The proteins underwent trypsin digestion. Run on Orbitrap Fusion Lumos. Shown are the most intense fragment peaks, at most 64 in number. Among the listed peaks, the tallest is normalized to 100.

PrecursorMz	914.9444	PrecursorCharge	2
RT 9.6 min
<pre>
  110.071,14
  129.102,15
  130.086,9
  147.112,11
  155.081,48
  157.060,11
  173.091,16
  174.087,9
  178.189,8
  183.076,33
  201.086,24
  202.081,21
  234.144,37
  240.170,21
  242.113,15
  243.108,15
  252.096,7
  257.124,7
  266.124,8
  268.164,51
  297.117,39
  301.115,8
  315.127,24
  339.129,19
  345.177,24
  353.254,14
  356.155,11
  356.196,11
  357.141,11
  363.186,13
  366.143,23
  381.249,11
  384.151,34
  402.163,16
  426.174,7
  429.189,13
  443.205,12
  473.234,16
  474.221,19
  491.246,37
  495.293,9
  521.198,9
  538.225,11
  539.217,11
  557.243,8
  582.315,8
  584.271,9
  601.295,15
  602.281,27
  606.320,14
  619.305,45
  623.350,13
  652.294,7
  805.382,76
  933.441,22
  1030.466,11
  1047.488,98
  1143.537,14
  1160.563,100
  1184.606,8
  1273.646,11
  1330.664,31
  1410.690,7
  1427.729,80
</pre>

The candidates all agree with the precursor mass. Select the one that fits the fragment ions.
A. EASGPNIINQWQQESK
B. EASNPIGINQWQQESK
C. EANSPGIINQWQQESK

Candidate C. How many b and y ions match? 11 for A, 13 for B and 15 for C.

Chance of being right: 0.99
Interpreted peaks:
129.102  y1-H2O+
130.086  y1-NH3+
147.112  y1+
155.081  PG internal
173.091  a2+
174.087  NS-CO internal
183.076  b2-H2O+
201.086  b2+
202.081  NS internal
234.144  y2+
242.113  SPG internal
243.108  NQ internal
257.124  QQ internal
268.164  PGI internal
297.117  b3-H2O+
315.127  b3+
345.177  y3-H2O+
356.155  NSPG internal
363.186  y3+
381.249  PGII internal
384.151  b4-H2O+
402.163  b4+
429.189  NQW internal
443.205  QWQ internal
473.234  y4-H2O+
474.221  y4-NH3+
491.246  y4+
495.293  PGIIN internal
538.225  b6-H2O+
539.217  b6-NH3+
557.243  NQWQ internal
601.295  y5-H2O+
602.281  y5-NH3+
619.305  y5+
623.350  PGIINQ internal
652.294  b7-NH3+
805.382  y6+
933.441  y7+
1030.466  y8-NH3+
1047.488  y8+
1143.537  y9-NH3+
1160.563  y9+
1273.646  y10+
1330.664  y11+
1410.690  y12-NH3+
1427.729  y12+